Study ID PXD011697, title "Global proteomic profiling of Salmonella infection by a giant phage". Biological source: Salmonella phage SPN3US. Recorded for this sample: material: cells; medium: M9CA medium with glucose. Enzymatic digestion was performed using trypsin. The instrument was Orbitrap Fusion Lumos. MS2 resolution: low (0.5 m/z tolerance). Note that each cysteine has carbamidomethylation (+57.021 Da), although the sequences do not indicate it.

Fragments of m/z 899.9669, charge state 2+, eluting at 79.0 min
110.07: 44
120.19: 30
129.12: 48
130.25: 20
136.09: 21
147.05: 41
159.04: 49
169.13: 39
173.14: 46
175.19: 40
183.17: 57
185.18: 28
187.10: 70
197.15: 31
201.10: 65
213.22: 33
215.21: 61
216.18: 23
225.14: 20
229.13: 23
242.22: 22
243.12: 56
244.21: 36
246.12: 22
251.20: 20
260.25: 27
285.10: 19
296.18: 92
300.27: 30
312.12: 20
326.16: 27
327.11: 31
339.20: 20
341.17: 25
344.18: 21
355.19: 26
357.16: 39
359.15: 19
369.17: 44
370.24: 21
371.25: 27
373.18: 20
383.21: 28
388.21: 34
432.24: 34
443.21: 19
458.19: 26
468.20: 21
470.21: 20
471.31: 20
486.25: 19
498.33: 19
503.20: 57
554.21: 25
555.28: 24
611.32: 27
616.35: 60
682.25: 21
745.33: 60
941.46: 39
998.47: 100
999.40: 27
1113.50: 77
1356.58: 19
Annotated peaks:
998.47  y9
296.18  b3-H2O
1113.50  y10
201.10  b2
745.33  y6
616.35  y5
503.20  y4
159.04  immonium W
129.12  y1-H2O
173.14  a2
147.05  y1
941.46  y8
388.21  y3
371.25  y3-NH3
260.25  y2
999.40  y9+i
242.22  y2-H2O
471.31  y8²⁺
443.21  b4
1356.58  y12
486.25  y4-NH3
Leading candidate: VTIEGWN[+0.9840]GPVEIDQIK (very strong)
Mods: deamidation on N7 | Calculated monoisotopic mass: 1797.9149 Da | Error: +2.4 ppm | Observed mass: 1797.919 Da